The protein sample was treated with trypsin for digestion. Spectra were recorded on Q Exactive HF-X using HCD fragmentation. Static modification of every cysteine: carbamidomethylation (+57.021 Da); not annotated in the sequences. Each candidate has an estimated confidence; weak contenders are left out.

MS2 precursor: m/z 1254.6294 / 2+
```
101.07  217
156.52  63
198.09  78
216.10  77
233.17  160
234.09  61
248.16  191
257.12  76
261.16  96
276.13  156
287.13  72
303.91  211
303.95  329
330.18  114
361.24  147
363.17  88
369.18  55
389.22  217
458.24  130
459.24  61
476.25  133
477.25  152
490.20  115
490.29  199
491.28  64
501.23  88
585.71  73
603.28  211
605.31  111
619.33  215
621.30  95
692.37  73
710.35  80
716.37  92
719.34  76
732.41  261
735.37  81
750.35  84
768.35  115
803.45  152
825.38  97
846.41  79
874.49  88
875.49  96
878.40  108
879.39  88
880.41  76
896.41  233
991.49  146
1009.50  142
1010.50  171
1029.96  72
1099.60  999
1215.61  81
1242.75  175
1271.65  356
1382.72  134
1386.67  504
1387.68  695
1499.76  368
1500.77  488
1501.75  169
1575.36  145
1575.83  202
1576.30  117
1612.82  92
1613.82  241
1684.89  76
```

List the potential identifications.
LFQSFSDALIDGDPQAALEELTK
Posterior probability: 0.99

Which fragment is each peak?
imm(Q) at 101.07 | int QS-18 at 198.09 | int QS at 216.10 | a2 at 233.17 | y2 at 248.16 | b2 at 261.16 | int FQ at 276.13 | y3 at 361.24 | b3 at 389.22 | b4-18 at 458.24 | b4 at 476.25 | y4 at 490.29 | b5-18 at 605.31 | y5 at 619.33 | b6 at 710.35 | y6 at 732.41 | y7 at 803.45 | b7 at 825.38 | y8 at 874.49 | y8 isotope at 875.49 | b8-18 at 878.40 | b8-17 at 879.39 | b8 at 896.41 | b9-18 at 991.49 | b9 at 1009.50 | b9 isotope at 1010.50 | y10 at 1099.60 | y12 at 1271.65 | y13 at 1386.67 | y13 isotope at 1387.68 | y14 at 1499.76 | y14 isotope at 1500.77 | y15 at 1612.82

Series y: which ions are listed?
y2, y3, y4, y5, y6, y7, y8, y10, y12, y13, y14 and y15.

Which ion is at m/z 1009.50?
m/z: 1009.50 | Ion: b9 | Description: the first 9 residues (LFQSFSDAL), charge 1+

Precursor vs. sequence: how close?
The m/z calculates to 1254.6289, so the error is +0.4 ppm.